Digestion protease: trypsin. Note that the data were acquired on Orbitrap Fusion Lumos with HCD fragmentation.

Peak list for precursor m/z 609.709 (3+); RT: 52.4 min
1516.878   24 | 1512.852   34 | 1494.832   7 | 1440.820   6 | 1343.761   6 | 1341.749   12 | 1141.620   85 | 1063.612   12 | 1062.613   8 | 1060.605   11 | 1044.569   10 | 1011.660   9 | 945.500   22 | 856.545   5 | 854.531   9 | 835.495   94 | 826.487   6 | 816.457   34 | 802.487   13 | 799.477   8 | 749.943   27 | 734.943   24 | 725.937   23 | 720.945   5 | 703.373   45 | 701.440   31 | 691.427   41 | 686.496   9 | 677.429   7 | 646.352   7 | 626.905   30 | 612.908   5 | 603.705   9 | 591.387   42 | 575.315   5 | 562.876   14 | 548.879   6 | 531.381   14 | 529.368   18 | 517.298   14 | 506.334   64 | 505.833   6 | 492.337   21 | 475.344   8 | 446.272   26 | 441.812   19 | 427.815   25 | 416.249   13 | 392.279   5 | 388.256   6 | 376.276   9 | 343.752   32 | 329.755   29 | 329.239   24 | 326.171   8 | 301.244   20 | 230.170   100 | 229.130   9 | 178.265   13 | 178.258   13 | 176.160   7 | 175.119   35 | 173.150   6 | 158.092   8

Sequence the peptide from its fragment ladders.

Precursor at m/z 609.709 and 3+, hence neutral mass 1826.105 Da.

We read the y series from the C-terminus, starting from water plus a proton (19.018):
y1 175.119: +156.101 = R
y ion 446.272: +271.153 = a gap that this step does not resolve
y ion 575.315: +129.043 = E
y ion 646.352: +71.037 = A
y ion 703.373: +57.021 = G
y ion 816.457: +113.084 = L/I
y ion 945.500: +129.043 = E
y ion 1044.569: +99.069 = V
y ion 1141.620: +97.051 = P
How far from the last y ion to MH+? 685.49 = a gap that fits K(+229.16) + V, after taking off the terminal +229.16 (order open)

b-ion ladder, read starting at the N-terminus, from a single proton (1.007):
b1 329.239: +328.232 = V with the terminal +229.16
b2 686.496: +357.257 = K(+229.16)
b ion 1011.660: +325.164 = a gap that this step does not resolve

Partial sequence: [TMT6plex]-VK[TMT6plex]PVELGAE<gap 271.153>R. L is written for L/I.

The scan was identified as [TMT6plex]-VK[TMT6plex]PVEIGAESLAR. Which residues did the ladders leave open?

- SLA: calculated 271.153, observed 271.153
Whole peptide: calculated 1826.103 Da, measured 1826.105.

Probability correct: 99%
Marked peaks: 158.092 [y1-NH3], 175.119 [y1], 229.130 [y2-NH3], 230.170 [intact tag], 301.244 [a1], 326.171 [int(PVE)], 329.239 [b1], 343.752 [b2++], 392.279 [b3++], 441.812 [b4++], 446.272 [y4], 506.334 [b5++], 562.876 [b6++], 575.315 [y5], 591.387 [b7++], 603.705 [p-H2O+++], 626.905 [b8++], 646.352 [y6], 686.496 [b2], 691.427 [b9++], 703.373 [y7], 725.937 [b10-H2O++], 734.943 [b10++], 749.943 [y12++], 816.457 [y8], 945.500 [y9], 1011.660 [b5], 1044.569 [y10], 1141.620 [y11]